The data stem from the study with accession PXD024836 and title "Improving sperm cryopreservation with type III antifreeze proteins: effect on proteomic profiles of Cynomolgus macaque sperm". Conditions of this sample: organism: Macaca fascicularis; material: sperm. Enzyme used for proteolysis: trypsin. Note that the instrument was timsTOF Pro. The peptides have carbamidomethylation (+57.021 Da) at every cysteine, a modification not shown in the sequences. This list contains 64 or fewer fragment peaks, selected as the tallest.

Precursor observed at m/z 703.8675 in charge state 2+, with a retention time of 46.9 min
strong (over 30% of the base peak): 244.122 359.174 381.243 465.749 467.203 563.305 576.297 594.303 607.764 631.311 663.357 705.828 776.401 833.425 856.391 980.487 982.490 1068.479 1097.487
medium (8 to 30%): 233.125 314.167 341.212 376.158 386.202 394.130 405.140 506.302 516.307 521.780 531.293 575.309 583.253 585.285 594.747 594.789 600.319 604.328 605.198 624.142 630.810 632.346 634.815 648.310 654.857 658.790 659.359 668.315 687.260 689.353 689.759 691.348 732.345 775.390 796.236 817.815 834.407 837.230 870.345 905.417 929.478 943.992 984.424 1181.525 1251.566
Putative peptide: IAEIFGNPNYLR
Est. probability: 0.70
Also possible: none found
Peak labels:
mz,ion
776.401,y6
833.425,y7
980.487,y8
314.167,b3